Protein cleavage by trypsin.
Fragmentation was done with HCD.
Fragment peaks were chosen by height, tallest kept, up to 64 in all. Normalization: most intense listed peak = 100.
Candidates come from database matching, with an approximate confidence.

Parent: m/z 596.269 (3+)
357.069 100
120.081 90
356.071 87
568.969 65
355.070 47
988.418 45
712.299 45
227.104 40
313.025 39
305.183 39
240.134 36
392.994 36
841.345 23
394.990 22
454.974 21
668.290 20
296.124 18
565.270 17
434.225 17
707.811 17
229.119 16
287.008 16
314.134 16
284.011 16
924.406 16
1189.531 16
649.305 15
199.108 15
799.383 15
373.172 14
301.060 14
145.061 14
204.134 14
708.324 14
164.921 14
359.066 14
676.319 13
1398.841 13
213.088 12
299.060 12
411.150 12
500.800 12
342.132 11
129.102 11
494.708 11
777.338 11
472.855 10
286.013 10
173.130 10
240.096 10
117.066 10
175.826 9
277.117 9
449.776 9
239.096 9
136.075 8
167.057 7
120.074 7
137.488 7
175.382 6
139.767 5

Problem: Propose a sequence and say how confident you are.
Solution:
#1 GSLDPESIFEM(ox)METGK [0.95]
#2 GSLDPESIFEMM(ox)ETGK [0.05]

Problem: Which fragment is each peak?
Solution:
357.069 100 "unknown"
120.081 90 "immonium F"
356.071 87 "unknown"
568.969 65 "unknown"
355.070 47 "unknown"
988.418 45 "y8"
712.299 45 "y6"
227.104 40 "unknown"
313.025 39 "unknown"
305.183 39 "y3"
240.134 36 "b3-H2O"
392.994 36 "unknown"
841.345 23 "y7"
394.990 22 "unknown"
454.974 21 "unknown"
668.290 20 "b7-H2O"
296.124 18 "PES-H2O internal"
565.270 17 "y5"
434.225 17 "y4"
707.811 17 "y12 2+"
229.119 16 "unknown"
287.008 16 "unknown"
314.134 16 "PES internal"
284.011 16 "unknown"
924.406 16 "unknown"
1189.531 16 "unknown"
649.305 15 "unknown"
199.108 15 "unknown"
799.383 15 "b8"
373.172 14 "b4"
301.060 14 "unknown"
145.061 14 "b2"
204.134 14 "y2"
708.324 14 "unknown"
164.921 14 "unknown"
359.066 14 "unknown"
676.319 13 "unknown"
1398.841 13 "unknown"
213.088 12 "unknown"
299.060 12 "unknown"
411.150 12 "unknown"
500.800 12 "unknown"
342.132 11 "DPE internal"
129.102 11 "y1-H2O"
494.708 11 "y8 2+"
777.338 11 "unknown"
472.855 10 "unknown"
286.013 10 "unknown"
173.130 10 "unknown"
240.096 10 "unknown"
117.066 10 "a2"
175.826 9 "unknown"
277.117 9 "unknown"
449.776 9 "unknown"
239.096 9 "unknown"
136.075 8 "unknown"
167.057 7 "unknown"
120.074 7 "unknown"
137.488 7 "unknown"
175.382 6 "unknown"
139.767 5 "unknown"

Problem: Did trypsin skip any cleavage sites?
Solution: None.

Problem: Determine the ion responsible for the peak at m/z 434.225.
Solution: What appears at m/z 434.225 is y4, namely the last 4 residues (ETGK), charge 1+.

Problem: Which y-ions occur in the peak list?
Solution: y2, y3, y4, y5, y6, y7, y8 and y12.

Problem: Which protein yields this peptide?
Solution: Exosome complex component RRP42 (EXOSC7, Q15024), residues 245 to 260.